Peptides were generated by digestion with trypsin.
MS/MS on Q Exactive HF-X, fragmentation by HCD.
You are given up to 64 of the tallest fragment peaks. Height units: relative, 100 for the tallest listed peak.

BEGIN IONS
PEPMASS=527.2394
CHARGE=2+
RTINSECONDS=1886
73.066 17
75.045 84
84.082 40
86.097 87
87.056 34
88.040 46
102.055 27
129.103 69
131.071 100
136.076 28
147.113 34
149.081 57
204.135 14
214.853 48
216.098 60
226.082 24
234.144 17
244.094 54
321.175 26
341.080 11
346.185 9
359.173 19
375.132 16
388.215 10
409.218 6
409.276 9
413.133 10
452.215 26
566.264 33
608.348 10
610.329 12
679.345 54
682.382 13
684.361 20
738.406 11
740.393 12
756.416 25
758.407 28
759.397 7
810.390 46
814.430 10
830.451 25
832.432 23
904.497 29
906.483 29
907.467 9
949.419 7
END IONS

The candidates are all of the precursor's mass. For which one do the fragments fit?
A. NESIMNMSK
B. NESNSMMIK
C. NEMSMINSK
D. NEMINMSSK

(D)

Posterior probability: 0.99
Annotated peaks:
147.113,y1
234.144,y2
321.175,y3
452.215,y4
566.264,y5
679.345,y6
810.390,y7
244.094,b2
375.132,b3
129.103,y1-H2O
226.082,b2-H2O
87.056,a1
216.098,a2
359.173,int(MIN)
84.082,imm K-NH3
86.097,imm L/I
102.055,imm E